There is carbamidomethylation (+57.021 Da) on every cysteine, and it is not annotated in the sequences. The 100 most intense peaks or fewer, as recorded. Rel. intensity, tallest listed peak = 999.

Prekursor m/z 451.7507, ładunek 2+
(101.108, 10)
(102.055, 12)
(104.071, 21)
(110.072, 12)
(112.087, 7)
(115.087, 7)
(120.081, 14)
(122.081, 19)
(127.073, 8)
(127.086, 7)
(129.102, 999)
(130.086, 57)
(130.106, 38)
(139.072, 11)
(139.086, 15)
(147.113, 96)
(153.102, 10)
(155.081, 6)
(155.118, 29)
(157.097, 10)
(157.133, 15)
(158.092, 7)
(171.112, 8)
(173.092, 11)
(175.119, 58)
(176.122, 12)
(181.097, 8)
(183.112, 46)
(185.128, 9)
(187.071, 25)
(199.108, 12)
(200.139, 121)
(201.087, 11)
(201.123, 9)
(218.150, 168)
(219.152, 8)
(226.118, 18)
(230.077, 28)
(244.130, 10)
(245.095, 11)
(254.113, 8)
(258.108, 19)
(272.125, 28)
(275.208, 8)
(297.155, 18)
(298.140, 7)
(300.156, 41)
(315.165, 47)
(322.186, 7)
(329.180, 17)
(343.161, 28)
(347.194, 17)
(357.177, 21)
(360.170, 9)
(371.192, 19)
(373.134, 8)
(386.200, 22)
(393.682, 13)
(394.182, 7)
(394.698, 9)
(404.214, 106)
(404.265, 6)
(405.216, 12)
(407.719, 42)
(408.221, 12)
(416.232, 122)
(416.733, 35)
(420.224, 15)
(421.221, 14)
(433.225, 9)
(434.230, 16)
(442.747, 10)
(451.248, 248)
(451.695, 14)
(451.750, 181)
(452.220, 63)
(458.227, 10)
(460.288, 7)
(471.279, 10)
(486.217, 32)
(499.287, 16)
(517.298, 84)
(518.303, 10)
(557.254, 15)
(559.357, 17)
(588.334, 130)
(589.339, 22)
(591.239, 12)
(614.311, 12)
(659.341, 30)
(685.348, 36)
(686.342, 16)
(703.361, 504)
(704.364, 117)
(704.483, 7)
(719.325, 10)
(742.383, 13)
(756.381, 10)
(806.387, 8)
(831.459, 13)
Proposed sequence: AKDALGEAK
Match probability: 99%
Lower-ranked matches: nothing close
Backbone bonds with an ion: 8 of 8 | Protein's organism: Marchantia polymorpha | Measured neutral mass: 901.487 Da
Marked peaks:
mz,ion
129.102,y1-H2O
703.361,y7
451.750,prec^2
218.150,y2
588.334,y6
416.232,y8^2
200.139,b2
704.364,y7+i
404.214,y4
147.113,y1
517.298,y5
130.086,y1-NH3
315.165,b3
183.112,b2-NH3
407.719,y8-NH3^2
300.156,int DAL
130.106,y1-H2O+i
685.348,b7
416.733,y8^2+i
187.071,int DA
589.339,y6+i
386.200,b4
357.177,int DALG
258.108,int GEA
371.192,int ALGE
297.155,b3-H2O
329.180,y3-H2O
347.194,y3
499.287,b5
157.133,int AL-CO
831.459,y8
102.055,immonium E
408.221,y8-NH3^2+i
405.216,y4+i
173.092,int EA-CO
201.087,int EA
518.303,y5+i
244.130,int KD
756.381,b8
101.108,immonium K
442.747,prec-H2O^2
185.128,int AL
201.123,y2-NH3
171.112,int LG
219.152,y2+i
298.140,b3-NH3

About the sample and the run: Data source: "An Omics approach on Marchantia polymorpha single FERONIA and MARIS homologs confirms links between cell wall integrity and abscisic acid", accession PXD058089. Origin (species): Marchantia polymorpha. Proteins were digested with trypsin. Which instrument and fragmentation? Q Exactive Plus and HCD.